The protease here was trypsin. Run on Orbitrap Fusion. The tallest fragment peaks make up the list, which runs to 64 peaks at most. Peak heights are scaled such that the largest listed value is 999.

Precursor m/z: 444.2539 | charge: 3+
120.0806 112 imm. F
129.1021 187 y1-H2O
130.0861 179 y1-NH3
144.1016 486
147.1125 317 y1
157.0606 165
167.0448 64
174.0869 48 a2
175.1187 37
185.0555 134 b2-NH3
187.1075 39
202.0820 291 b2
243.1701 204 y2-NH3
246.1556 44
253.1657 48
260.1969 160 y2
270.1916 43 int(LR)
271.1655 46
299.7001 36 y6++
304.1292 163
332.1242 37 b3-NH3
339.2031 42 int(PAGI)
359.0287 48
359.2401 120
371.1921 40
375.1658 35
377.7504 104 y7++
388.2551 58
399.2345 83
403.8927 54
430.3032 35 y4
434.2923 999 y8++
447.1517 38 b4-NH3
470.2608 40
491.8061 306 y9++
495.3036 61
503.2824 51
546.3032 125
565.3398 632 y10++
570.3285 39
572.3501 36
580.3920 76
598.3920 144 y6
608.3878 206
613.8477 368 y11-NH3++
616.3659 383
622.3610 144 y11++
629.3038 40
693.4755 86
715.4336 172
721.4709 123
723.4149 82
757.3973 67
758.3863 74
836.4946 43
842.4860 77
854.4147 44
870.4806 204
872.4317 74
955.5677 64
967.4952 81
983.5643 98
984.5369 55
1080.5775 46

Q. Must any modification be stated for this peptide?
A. Negative.

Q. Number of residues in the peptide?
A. Residues: 12.

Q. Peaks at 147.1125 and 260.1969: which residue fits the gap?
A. A gap of 113.0844 fits leucine or isoleucine (L/I), residue mass 113.0841.

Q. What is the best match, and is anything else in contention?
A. SNFDLRPAGIIK
ID confidence: 0.99

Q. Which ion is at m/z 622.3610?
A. The ion observed at m/z 622.3610 is y11++. It represents the last 11 residues (NFDLRPAGIIK), charge 2+.

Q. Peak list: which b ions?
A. b2.

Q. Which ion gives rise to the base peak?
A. For m/z 434.2923, the assignment is y8++: the last 8 residues (LRPAGIIK), charge 2+.

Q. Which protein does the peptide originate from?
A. S-adenosylmethionine synthase (metK, A0AA41FG50, Enterocloster citroniae), residues 344 to 355; it is shared, with other genes numbering 1.